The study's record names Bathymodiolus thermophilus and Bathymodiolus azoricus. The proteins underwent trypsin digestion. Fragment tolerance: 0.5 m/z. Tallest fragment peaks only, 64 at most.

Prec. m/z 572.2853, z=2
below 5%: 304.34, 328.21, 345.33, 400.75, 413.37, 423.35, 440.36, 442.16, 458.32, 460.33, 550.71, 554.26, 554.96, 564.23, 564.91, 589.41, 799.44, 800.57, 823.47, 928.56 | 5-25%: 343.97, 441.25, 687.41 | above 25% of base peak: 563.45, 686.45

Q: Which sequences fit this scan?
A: QSELPEGVER
Confidence: almost certain, 99%
Other candidates: -

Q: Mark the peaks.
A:
304.34	y2+
460.33	y4+
686.45	y6+
343.97	y6++
799.44	y7+
458.32	b4+
328.21	b3-NH3+
440.36	b4-H2O+
441.25	b4-NH3+
823.47	b8-NH3+
563.45	precursor-H2O++
442.16	b4-NH3+ isotope
687.41	y6+ isotope
800.57	y7+ isotope

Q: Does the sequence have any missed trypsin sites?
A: Zero missed sites.

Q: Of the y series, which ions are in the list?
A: y2, y4, y6 and y7.

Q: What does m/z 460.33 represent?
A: Identity of m/z 460.33: y4+ - the last 4 residues (GVER), charge 1+.

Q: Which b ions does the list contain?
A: b4.